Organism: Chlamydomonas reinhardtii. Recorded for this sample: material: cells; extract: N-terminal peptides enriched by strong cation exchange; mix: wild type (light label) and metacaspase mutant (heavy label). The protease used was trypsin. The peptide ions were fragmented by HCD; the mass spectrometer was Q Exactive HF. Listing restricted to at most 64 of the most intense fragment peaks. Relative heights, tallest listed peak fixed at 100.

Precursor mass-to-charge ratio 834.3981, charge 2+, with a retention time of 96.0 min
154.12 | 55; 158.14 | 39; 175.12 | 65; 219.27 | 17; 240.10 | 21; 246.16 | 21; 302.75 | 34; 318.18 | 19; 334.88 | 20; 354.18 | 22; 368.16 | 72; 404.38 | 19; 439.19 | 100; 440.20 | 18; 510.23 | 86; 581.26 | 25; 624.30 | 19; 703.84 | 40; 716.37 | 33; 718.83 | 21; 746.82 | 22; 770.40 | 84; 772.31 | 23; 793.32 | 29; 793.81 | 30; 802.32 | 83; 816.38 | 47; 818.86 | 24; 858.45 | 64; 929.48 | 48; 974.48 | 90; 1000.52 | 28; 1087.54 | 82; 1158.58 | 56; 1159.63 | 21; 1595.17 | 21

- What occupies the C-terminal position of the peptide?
  Arginine, R.

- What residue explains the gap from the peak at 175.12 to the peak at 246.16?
  The residue mass of alanine (A) is 71.04, which matches the gap of 71.04.

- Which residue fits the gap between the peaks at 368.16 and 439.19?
  Peak-to-peak difference 71.03; matches alanine (A), residue mass 71.04.

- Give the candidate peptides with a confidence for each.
  (-17.03)-QQQAAASAAAAAAEAQAR
Match confidence: probable

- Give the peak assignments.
  175.12 (y1); 240.10 (b2); 246.16 (y2); 368.16 (b3); 439.19 (b4); 510.23 (b5); 581.26 (b6); 716.37 (y7); 858.45 (y9); 929.48 (y10); 1000.52 (y11); 1087.54 (y12); 1158.58 (y13)

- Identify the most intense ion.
  m/z 439.19 is b4: the first 4 residues (QQQA), charge 1+.

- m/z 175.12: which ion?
  The peak at m/z 175.12 is y1: the last residue (R), charge 1+.